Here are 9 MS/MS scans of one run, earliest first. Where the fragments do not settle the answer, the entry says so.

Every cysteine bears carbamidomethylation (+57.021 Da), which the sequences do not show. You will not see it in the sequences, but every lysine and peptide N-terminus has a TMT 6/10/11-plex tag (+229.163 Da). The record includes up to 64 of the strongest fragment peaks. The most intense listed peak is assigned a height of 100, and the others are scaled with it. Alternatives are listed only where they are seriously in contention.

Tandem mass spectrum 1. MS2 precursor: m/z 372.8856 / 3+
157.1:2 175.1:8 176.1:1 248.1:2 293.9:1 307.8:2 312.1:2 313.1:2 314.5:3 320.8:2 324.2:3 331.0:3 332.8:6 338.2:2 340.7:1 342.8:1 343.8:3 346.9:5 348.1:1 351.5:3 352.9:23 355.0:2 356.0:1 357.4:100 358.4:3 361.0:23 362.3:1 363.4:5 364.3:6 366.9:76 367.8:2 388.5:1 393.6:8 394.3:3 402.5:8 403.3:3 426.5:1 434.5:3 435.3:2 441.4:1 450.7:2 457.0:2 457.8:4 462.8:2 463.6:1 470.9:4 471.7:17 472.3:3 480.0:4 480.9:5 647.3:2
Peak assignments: no ion series assigned
Interpretation: unidentified
Precursor neutral mass: 1115.635 Da

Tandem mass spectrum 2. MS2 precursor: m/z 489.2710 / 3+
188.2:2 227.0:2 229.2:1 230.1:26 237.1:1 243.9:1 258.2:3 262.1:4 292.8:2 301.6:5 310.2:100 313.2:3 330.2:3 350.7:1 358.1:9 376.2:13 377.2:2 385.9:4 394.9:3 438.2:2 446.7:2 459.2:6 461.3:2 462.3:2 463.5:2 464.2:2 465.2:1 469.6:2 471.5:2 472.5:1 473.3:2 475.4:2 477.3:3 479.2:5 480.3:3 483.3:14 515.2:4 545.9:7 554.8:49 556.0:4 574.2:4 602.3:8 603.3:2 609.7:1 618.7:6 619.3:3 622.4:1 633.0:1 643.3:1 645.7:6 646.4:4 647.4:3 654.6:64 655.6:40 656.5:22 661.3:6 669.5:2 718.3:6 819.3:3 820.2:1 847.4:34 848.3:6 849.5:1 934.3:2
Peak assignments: 376.2 (y1) | 619.3 (y3) | 310.2 (y3^2) | 446.7 (y6^2) | 554.8 (y8^2) | 358.1 (b1) | 574.2 (b3) | 661.3 (b4) | 718.3 (b5) | 847.4 (b6) | 602.3 (y3-NH3) | 330.2 (a1) | 483.3 (prec-H2O^3) | 377.2 (y1 isotope) | 603.3 (y3-NH3 isotope) | 848.3 (b6 isotope)
Interpretation: QESSGESRK
Est. probability: 80%
Not ruled out: n/a
Precursor neutral mass: 1464.791 Da

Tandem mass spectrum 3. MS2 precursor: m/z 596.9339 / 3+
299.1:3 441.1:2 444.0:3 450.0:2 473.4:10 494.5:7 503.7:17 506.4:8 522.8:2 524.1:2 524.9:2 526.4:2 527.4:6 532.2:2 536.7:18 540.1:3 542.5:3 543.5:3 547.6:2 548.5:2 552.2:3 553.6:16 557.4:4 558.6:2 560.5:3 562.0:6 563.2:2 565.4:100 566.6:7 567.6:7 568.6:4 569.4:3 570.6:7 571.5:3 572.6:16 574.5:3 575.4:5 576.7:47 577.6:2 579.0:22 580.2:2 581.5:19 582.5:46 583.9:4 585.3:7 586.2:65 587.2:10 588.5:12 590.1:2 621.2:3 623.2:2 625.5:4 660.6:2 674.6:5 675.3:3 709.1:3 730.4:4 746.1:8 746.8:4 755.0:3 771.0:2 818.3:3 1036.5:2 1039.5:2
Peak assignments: no ion series assigned
Interpretation: unidentified
Precursor neutral mass: 1787.780 Da

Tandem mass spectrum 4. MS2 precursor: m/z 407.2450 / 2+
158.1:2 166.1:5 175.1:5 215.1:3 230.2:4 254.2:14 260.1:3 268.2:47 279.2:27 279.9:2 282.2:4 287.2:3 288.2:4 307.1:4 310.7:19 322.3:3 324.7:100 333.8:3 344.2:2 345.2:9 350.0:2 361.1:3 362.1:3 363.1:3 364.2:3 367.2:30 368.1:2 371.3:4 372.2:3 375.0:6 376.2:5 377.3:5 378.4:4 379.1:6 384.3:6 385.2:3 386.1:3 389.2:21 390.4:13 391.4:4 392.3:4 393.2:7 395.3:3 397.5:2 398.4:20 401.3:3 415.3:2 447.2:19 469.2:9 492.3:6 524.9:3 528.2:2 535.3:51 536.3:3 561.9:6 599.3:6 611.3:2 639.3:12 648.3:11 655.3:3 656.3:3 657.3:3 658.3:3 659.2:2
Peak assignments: no ion series assigned
Interpretation: unknown
Precursor neutral mass: 812.475 Da

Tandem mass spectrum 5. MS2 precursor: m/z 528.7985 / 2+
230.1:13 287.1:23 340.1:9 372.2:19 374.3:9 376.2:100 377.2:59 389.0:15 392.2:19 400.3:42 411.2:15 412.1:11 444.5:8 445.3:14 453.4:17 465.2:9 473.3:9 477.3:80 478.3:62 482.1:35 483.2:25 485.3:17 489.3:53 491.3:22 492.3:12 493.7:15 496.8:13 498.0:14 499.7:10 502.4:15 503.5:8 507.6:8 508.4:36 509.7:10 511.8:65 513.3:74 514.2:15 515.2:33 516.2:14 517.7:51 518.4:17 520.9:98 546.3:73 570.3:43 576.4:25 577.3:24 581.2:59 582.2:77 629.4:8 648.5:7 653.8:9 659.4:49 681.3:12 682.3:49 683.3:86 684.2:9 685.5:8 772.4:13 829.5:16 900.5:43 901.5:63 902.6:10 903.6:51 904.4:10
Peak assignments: no ion series assigned
Interpretation: no confident match
Precursor neutral mass: 1055.582 Da

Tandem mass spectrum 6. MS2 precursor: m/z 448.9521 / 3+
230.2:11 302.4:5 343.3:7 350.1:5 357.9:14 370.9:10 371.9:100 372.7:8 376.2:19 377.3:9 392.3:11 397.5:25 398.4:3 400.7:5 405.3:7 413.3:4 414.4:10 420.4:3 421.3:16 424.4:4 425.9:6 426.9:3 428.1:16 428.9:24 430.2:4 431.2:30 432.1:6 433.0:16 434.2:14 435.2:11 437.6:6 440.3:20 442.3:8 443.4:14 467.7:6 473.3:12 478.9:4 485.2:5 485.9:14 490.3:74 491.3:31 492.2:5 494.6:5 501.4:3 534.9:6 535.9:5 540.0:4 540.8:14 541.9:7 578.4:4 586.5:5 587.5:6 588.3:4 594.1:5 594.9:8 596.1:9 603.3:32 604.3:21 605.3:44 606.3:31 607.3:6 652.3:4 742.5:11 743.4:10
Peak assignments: 376.2 (y1) | 490.3 (y2) | 603.3 (y3) | 370.9 (y4^2) | 343.3 (b1) | 442.3 (b2) | 605.3 (b3) | 742.5 (b4) | 371.9 (b4^2) | 428.1 (b5^2) | 491.3 (y2 isotope)
Interpretation: LVYHLNK
Est. probability: 85%
Not ruled out: n/a
Molecular formula: C58[13C]8H107N13[15N]2O14
Share of listed intensity explained: 41%
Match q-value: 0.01
From protein: Putative nucleotidyltransferase MAB21L1 (Mab21l1, O70299)
Residues: 8-14
Precursor neutral mass: 1343.834 Da

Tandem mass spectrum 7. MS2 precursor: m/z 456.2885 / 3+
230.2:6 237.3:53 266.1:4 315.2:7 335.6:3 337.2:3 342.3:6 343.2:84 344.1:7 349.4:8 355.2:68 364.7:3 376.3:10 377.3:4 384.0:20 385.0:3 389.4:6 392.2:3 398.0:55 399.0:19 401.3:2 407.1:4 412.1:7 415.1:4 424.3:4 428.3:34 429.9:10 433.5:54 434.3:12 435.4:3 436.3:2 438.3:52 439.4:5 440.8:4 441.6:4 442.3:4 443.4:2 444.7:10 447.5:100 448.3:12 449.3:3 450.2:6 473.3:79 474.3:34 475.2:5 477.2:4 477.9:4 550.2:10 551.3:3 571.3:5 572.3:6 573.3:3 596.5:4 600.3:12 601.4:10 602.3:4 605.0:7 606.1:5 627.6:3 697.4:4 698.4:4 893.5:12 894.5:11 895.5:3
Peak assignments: 376.3 (y1) | 473.3 (y2) | 237.3 (y2^2) | 384.0 (y5^2) | 343.2 (b1) | 600.3 (b3) | 697.4 (b4) | 349.4 (b4^2) | 398.0 (b5^2) | 893.5 (b6) | 447.5 (b6^2) | 438.3 (b6-H2O^2) | 474.3 (y2 isotope)
Interpretation: LQEPPVPK picked at isotope +1
Est. probability: 90%
Not ruled out: n/a
Molecular formula: C58[13C]8H110N12[15N]2O16
Share of listed intensity explained: 55%
Precursor neutral mass: 1365.844 Da (M+1 peak)

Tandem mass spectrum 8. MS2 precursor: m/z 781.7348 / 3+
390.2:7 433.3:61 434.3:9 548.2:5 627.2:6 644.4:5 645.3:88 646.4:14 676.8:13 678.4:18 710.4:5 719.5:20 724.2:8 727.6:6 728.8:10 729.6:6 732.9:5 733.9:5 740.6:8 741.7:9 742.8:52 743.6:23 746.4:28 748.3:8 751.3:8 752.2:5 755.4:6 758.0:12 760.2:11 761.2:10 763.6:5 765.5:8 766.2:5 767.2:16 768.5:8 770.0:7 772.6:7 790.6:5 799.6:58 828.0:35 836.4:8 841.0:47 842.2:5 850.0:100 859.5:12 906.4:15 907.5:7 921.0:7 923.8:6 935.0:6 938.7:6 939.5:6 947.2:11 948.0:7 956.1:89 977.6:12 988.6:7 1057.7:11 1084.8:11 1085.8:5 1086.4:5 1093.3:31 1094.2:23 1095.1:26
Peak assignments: no ion series assigned
Interpretation: unidentified
Precursor neutral mass: 2342.183 Da

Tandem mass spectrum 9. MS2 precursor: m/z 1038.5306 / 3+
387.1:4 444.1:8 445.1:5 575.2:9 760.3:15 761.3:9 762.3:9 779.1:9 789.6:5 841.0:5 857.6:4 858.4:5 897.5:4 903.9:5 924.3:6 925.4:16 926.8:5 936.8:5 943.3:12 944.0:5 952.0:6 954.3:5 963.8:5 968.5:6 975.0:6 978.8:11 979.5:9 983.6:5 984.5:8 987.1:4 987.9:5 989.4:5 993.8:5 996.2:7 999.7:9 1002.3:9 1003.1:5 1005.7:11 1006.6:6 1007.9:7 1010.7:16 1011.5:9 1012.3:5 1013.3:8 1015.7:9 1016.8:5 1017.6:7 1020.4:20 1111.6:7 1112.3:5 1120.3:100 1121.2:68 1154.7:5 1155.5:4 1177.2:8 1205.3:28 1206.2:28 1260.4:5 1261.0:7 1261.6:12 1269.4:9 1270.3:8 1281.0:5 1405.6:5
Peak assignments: no ion series assigned
Interpretation: unknown
Precursor neutral mass: 3112.570 Da

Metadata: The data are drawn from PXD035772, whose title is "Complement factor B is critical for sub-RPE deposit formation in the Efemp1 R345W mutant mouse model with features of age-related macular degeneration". The sample under study is from Mus musculus. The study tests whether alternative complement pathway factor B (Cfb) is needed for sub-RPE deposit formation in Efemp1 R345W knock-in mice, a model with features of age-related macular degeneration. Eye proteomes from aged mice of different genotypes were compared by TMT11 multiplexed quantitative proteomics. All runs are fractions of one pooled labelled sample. Digestion protease: trypsin. Peptides were fragmented with CID and the spectra were recorded on Orbitrap Fusion Lumos. Fragment masses are of low resolution, good to about 0.5 m/z.